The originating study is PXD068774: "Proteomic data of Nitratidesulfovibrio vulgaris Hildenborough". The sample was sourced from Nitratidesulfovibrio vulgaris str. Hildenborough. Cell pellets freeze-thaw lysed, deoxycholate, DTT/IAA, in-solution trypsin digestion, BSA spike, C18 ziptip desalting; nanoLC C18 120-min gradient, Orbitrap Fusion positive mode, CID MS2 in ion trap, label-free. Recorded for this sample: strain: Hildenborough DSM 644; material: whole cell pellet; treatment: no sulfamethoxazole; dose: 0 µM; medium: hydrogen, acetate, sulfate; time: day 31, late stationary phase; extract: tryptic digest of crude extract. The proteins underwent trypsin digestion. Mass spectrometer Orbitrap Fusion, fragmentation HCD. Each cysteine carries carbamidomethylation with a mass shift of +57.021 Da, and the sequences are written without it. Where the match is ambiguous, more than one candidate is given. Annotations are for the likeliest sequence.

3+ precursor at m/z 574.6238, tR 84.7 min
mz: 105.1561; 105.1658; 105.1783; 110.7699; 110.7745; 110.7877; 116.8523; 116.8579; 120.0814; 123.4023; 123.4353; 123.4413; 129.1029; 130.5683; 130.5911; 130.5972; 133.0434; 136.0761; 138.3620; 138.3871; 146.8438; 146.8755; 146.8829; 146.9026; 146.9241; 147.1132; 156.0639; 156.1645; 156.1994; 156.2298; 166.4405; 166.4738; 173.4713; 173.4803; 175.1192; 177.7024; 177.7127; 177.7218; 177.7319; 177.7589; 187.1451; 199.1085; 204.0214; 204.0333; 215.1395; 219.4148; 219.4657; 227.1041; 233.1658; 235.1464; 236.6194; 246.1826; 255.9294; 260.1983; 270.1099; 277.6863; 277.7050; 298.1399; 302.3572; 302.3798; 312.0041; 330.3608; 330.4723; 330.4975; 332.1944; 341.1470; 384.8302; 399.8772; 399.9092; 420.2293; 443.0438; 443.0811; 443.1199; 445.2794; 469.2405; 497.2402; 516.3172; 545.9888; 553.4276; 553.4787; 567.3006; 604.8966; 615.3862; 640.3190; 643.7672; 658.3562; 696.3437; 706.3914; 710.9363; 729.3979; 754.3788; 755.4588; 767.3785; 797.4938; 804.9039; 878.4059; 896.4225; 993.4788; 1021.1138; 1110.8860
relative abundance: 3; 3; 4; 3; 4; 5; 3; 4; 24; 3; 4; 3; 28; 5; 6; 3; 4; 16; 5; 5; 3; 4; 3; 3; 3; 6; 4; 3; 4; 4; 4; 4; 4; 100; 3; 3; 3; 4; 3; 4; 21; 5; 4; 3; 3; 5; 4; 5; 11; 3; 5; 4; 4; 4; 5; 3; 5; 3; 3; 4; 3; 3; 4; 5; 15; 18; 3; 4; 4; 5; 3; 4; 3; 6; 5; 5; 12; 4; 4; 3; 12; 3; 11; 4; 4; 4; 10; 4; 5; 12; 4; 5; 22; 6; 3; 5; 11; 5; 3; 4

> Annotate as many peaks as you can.
147.1132  y1
260.1983  y2
420.2293  y3
567.3006  y4
696.3437  y5
767.3785  y6
896.4225  y7
993.4788  y8
497.2402  y8 2+
658.3562  b6
729.3979  b7
129.1029  y1-H2O
878.4059  y7-H2O
235.1464  b4-NH3 2+
469.2405  b9-H2O 2+
233.1658  a2
270.1099  internal-PGD
298.1399  internal-APE
341.1470  internal-PGDA
120.0814  imm. F
133.0434  imm. C(cam)

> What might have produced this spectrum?
FLKPGDAPEAEFCIK - 99%

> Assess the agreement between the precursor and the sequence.
The error is +0.1 ppm relative to the theoretical m/z of 574.6238.

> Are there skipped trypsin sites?
No.